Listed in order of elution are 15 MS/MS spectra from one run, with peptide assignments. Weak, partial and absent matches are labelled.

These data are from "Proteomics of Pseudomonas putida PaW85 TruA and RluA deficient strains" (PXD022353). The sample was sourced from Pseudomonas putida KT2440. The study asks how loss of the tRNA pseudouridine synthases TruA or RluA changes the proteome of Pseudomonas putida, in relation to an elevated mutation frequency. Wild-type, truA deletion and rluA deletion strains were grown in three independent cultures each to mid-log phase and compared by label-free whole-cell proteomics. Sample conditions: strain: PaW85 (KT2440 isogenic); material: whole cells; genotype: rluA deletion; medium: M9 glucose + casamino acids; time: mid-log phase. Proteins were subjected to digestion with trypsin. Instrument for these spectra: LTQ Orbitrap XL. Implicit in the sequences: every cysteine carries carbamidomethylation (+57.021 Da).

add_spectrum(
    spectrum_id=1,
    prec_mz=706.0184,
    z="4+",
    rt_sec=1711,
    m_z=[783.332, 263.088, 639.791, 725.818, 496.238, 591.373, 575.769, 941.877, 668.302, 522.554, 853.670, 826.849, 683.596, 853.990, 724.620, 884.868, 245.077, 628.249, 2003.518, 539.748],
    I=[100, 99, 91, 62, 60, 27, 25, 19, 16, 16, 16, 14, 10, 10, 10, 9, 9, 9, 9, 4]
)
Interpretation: RERPEHADSAEGDDSN[Deamidated]DSDSSDNADE [65%]; alternatively RERPEHADSAEGDDSNDSDSSDN[Deamidated]ADE [20%]
Too few site-determining ions to place the modification firmly.
From protein: Small ribosomal subunit protein bS6 (rpsF, Q88DE8)
Position in protein: 116-141
Neutral mass: 2820.044 Da
Assignments under the best match: 263.088 = y2, 496.238 = b8^2, 539.748 = b9^2, 639.791 = b11^2, 668.302 = b12^2, 725.818 = b13^2, 783.332 = b14^2, 522.554 = b14^3, 826.849 = b15^2, 941.877 = b17^2, 628.249 = b17^3, 724.620 = b20^3, 853.670 = b24^3, 245.077 = y2-H2O

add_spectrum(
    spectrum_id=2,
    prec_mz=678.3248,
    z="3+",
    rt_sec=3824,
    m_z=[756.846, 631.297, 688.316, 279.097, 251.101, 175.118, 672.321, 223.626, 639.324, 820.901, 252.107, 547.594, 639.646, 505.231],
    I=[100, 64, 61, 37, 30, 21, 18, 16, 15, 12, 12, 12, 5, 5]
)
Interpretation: DYLKHNPSNPSFADRDR isolated at M+1 [90%]
Modified residues: none
From protein: Transketolase (tktA, Q88D62)
Position in protein: 43-59
Neutral mass: 2031.953 Da (M+1 peak)
Assignments: 175.118 = y1, 223.626 = y3^2, 631.297 = y11^2, 688.316 = y12^2, 756.846 = y13^2, 820.901 = y14^2, 639.646 = y16^3, 279.097 = b2, 639.324 = b5-H2O, 251.101 = a2, 672.321 = parent-NH3^3, 252.107 = internal-HN

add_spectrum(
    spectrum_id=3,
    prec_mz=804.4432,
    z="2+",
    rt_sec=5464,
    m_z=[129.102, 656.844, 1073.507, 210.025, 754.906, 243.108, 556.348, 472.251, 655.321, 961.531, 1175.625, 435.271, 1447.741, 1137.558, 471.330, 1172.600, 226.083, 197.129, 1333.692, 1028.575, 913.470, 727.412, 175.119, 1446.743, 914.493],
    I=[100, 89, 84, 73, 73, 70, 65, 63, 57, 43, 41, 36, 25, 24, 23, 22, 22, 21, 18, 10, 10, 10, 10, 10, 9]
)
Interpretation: VPVHFIN[Deamidated]EEAPVKK [60%]
Neutral mass: 1606.872 Da
Assignments: 471.330 = y4, 1028.575 = y9, 1175.625 = y10, 656.844 = y11^2, 754.906 = y13^2, 197.129 = b2, 1137.558 = b10, 1333.692 = b12, 129.102 = y1-H2O

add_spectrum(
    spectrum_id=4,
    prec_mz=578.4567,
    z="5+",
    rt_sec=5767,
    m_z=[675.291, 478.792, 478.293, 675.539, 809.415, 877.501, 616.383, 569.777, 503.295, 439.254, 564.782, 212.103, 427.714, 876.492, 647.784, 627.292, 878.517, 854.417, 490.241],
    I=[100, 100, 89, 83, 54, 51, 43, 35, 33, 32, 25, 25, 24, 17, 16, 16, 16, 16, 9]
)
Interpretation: ATQDTTHYDYYREDGKNAMHWER isolated at M+1 [60%]
Neutral mass: 2887.247 Da (M+1 peak)
Assignments: 490.241 = y3, 627.292 = y4, 564.782 = y9^2

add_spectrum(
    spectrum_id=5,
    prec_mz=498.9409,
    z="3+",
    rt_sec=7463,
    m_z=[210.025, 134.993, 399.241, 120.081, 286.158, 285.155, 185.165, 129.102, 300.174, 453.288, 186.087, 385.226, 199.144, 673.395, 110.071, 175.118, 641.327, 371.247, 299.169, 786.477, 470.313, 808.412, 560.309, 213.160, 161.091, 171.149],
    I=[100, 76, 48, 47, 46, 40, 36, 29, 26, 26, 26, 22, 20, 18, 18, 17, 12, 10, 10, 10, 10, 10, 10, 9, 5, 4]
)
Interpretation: VLDDQHLLSAVQR isolated at M+1 [90%]
Modified residues: none
From protein: Chemotaxis protein CheW (PP_1491, Q88MS7)
Position in protein: 200-212
Neutral mass: 1493.801 Da (M+1 peak)
Assignments: 175.118 = y1, 560.309 = y5, 673.395 = y6, 786.477 = y7, 641.327 = y11^2, 213.160 = b2, 385.226 = y7-NH3^2, 185.165 = a2, 299.169 = internal-AVQ, 110.071 = imm(H)

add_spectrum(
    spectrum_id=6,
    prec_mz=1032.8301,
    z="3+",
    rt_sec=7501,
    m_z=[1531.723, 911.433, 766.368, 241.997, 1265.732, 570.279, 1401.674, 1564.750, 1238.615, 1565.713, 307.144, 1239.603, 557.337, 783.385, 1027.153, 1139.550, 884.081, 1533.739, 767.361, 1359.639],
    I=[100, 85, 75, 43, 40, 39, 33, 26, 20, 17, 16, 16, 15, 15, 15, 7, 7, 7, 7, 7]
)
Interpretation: FLEGHAQVEQVYYPGLESHPQHELCK isolated at M+1 [90%]
Modified residues: only the fixed ones
From protein: Cystathionine gamma-synthase (PP_4594, Q88E72)
Position in protein: 272-297
Neutral mass: 3095.468 Da (M+1 peak)
Assignments: 307.144 = y2, 911.433 = y7, 1531.723 = y13, 766.368 = y13^2, 783.385 = b7, 1139.550 = b10, 570.279 = b10^2, 1238.615 = b11, 1401.674 = b12, 1564.750 = b13, 1359.639 = y11-H2O

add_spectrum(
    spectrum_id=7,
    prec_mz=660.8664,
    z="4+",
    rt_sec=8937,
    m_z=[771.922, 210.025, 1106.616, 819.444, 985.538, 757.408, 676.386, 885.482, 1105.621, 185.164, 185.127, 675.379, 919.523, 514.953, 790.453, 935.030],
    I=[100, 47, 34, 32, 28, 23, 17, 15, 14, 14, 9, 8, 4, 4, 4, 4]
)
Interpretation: AISVN[Deamidated]GKTVNIPSYQVRPGDVVAVR [75%]
Neutral mass: 2639.436 Da
Assignments: 771.922 = y14^2, 514.953 = y14^3, 885.482 = y16^2, 935.030 = y17^2, 757.408 = y21^3, 819.444 = y23^3, 185.127 = b2, 985.538 = b10

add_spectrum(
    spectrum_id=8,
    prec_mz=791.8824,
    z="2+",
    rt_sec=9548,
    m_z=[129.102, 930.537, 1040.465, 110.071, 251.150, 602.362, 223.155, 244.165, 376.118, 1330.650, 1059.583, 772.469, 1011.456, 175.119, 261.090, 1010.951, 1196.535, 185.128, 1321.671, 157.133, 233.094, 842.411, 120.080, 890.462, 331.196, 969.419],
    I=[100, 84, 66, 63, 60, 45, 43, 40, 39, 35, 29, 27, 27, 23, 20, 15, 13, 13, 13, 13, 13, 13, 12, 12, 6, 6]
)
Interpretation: MEDFEGTGIGLASVR isolated at M+1 [99%]
Modified residues: none
From protein: histidine kinase (PP_2356, Q88KD4)
Position in protein: 709-723
Neutral mass: 1581.750 Da (M+1 peak)
Assignments: 175.119 = y1, 602.362 = y6, 772.469 = y8, 930.537 = y10, 1059.583 = y11, 1321.671 = y13, 261.090 = b2, 376.118 = b3, 233.094 = a2, 120.080 = imm(F)

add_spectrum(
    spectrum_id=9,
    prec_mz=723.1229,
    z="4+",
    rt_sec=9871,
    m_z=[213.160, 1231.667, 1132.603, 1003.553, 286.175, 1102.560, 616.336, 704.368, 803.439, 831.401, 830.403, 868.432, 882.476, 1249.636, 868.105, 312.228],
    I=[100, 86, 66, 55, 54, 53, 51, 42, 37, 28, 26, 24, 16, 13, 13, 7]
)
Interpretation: TAILGIDGKGEYATTFFGYGENGKIHK isolated at M+2 [60%]
Neutral mass: 2888.462 Da (M+2 peak)
Assignments: 882.476 = y8, 1102.560 = y10, 1249.636 = y11, 830.403 = y23^3, 868.105 = y24^3, 286.175 = b3, 868.432 = y24^3 iso1

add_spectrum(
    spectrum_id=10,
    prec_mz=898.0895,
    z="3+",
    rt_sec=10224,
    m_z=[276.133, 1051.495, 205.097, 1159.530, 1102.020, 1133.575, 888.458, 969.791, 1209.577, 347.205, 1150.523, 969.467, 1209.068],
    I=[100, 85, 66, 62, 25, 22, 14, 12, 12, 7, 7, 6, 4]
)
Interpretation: GFAVDTPEQ[Deamidated]AAEACDKIGGNEWVVK [75%]
Neutral mass: 2691.247 Da
Assignments: 888.458 = y8, 1051.495 = y19^2, 1102.020 = y20^2, 1159.530 = y21^2, 1209.068 = y22^2, 205.097 = b2, 276.133 = b3, 1150.523 = y21-H2O^2

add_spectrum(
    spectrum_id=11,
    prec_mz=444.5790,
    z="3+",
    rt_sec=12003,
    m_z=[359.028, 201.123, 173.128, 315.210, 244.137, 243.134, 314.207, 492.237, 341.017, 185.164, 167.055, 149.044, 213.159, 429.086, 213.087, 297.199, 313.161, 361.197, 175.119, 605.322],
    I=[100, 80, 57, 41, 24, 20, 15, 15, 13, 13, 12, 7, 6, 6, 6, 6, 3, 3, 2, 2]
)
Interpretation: LVSIPDTLMWR isolated at M+1 [85%]
Modified residues: none
From protein: Tyrosine--tRNA ligase (tyrS, Q88QQ2)
Position in protein: 248-258
Neutral mass: 1330.715 Da (M+1 peak)
Assignments: 175.119 = y1, 361.197 = y2, 492.237 = y3, 605.322 = y4, 213.159 = b2, 185.164 = a2

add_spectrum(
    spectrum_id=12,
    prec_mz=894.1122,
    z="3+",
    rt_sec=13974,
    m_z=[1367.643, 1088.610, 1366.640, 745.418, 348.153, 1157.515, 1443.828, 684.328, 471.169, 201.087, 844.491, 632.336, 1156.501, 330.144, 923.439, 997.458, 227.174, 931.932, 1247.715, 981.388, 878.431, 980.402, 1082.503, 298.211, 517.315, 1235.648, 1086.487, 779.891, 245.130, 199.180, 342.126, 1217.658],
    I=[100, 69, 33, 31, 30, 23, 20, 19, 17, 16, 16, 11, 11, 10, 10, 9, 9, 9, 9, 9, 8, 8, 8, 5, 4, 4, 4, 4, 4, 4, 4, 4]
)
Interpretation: VYFEALEAPTPDEEPFVLDTLQR isolated at M+1 [90%]
Modified residues: none
From protein: RecBCD enzyme subunit RecC (recC, Q88DZ4)
Position in protein: 873-895
Neutral mass: 2679.315 Da (M+1 peak)
Assignments: 517.315 = y4, 632.336 = y5, 745.418 = y6, 844.491 = y7, 1088.610 = y9, 1217.658 = y10, 779.891 = y13^2, 923.439 = b8, 245.130 = b2-H2O, 330.144 = internal-FEA-H2O, 348.153 = internal-FEA, 471.169 = internal-PDEE

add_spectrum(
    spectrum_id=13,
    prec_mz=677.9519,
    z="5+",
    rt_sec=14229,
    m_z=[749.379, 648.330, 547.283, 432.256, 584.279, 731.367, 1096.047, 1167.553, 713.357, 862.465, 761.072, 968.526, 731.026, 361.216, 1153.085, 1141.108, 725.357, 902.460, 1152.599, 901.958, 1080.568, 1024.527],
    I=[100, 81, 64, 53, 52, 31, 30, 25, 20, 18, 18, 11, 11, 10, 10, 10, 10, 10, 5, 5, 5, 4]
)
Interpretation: none found
Neutral mass: 3384.723 Da

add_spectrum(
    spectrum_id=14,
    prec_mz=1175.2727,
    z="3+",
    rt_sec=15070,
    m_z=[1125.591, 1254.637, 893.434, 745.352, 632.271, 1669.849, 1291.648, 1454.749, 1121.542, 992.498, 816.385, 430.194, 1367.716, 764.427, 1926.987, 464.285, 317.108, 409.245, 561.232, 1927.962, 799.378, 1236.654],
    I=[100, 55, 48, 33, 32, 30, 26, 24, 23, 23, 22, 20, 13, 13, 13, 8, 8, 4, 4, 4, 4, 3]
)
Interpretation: N[Deamidated]SNIMAIAPTATIANITGVSQSIEPTYQNLYVK [60%]; alternatively NSN[Deamidated]IMAIAPTATIANITGVSQSIEPTYQNLYVK [30%]
Too few site-determining ions to place the modification firmly.
From protein: Ribonucleoside-diphosphate reductase (nrdA, Q88NM8)
Position in protein: 763-795
Neutral mass: 3522.796 Da
Assignments under the best match: 409.245 = y3, 764.427 = y6, 1125.591 = y9, 1254.637 = y10, 1367.716 = y11, 1454.749 = y12, 1669.849 = y14, 1926.987 = y17, 317.108 = b3, 430.194 = b4, 561.232 = b5, 632.271 = b6, 745.352 = b7, 816.385 = b8

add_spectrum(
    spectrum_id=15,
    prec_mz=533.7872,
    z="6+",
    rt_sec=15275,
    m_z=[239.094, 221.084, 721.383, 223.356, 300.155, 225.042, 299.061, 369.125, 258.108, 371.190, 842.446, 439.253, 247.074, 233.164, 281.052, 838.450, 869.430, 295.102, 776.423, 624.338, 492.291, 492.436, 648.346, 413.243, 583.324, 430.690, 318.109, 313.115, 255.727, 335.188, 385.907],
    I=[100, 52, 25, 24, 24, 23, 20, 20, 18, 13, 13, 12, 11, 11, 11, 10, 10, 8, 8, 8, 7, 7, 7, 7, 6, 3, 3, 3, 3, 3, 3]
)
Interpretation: LGEALAMDATVEKIAELFADKHHTLFLGR isolated at M+1 [50%]; alternatively LGEALAM[Oxidation]DGVVEKIAELFADKHHTLFLGR isolated at M+1 [5%]
More than one sequence is compatible with the scan.
Neutral mass: 3196.680 Da (M+1 peak)
Assignments under the best match: 492.291 = y4, 721.383 = y12^2, 842.446 = y14^2, 300.155 = b3, 371.190 = b4